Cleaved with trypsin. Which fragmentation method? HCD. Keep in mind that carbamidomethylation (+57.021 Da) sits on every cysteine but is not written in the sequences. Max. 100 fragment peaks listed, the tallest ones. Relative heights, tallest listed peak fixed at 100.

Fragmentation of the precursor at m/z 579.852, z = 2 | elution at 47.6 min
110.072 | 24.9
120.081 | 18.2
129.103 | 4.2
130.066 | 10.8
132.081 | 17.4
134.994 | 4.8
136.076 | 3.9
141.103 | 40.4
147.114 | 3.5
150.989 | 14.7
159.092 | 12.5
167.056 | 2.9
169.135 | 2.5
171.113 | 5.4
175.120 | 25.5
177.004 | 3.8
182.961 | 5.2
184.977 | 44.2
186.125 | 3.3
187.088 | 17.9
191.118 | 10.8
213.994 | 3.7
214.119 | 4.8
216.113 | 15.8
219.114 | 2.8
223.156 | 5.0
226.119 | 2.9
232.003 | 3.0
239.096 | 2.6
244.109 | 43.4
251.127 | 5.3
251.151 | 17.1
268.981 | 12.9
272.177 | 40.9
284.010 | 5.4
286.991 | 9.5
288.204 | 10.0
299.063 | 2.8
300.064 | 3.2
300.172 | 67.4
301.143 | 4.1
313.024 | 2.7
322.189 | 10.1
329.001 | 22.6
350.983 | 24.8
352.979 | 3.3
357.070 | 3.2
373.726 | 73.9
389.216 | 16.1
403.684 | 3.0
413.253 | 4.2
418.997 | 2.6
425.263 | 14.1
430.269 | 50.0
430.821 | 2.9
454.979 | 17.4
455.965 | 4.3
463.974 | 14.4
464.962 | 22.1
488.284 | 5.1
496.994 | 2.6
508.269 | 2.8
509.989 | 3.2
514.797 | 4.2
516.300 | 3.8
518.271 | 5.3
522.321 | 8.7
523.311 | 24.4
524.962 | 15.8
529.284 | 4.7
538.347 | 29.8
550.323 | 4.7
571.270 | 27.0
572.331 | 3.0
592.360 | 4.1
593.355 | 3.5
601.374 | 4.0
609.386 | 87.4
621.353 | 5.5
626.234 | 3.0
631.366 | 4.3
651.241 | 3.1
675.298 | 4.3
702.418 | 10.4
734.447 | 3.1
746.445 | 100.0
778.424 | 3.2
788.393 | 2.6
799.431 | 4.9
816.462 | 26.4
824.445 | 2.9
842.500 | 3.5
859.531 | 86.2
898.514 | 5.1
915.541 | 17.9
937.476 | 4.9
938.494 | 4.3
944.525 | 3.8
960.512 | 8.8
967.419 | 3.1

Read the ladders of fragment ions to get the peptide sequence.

The precursor has m/z 579.852 and charge 2+, which gives a neutral mass of 1157.689 Da.

y ions in order from the C-terminus, measured from water plus a proton (19.018):
y1 175.120: +156.102 = R
y2 288.204: +113.084 = L/I
y3 425.263: +137.059 = H
y4 538.347: +113.084 = L/I
y5 609.386: +71.039 = A
y6 746.445: +137.059 = H
y7 859.531: +113.086 = L/I
Subtracting the last y ion from MH+: 299.17 = a gap that could be L/I + W

b fragments, read from the N-terminus, starting with one proton (1.007):
b2 300.172: +299.165 = a gap that could be L/I + W
b3 413.253: +113.081 = L/I
b5 621.353: +208.100 = a gap that could be A + H

Putting the steps together: <299.165>LHALHLR. This is not a full sequence. I and L are not distinguished.

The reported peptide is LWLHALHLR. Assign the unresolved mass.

LW weighs 299.163, for the gap of 299.165.
Total: 1157.682 Da calculated, 1157.689 Da from the precursor.

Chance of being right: 99%
Labelled peaks:
| m/z | ion |
|---|---|
| 746.445 | y6 |
| 609.386 | y5 |
| 859.531 | y7 |
| 373.726 | y6²⁺ |
| 300.172 | b2 |
| 430.269 | y7²⁺ |
| 272.177 | a2 |
| 538.347 | y4 |
| 175.120 | y1 |
| 110.072 | imm(H) |
| 523.311 | y8²⁺ |
| 251.151 | LH internal |
| 425.263 | y3 |
| 159.092 | imm(W) |
| 322.189 | LHA internal |
| 288.204 | y2 |
| 621.353 | b5 |
| 223.156 | LH-CO internal |
| 514.797 | y8-NH3²⁺ |
| 413.253 | b3 |
| 592.360 | y5-NH3 |
| 593.355 | a5 |
| 842.500 | y7-NH3 |
| 508.269 | WLHA internal |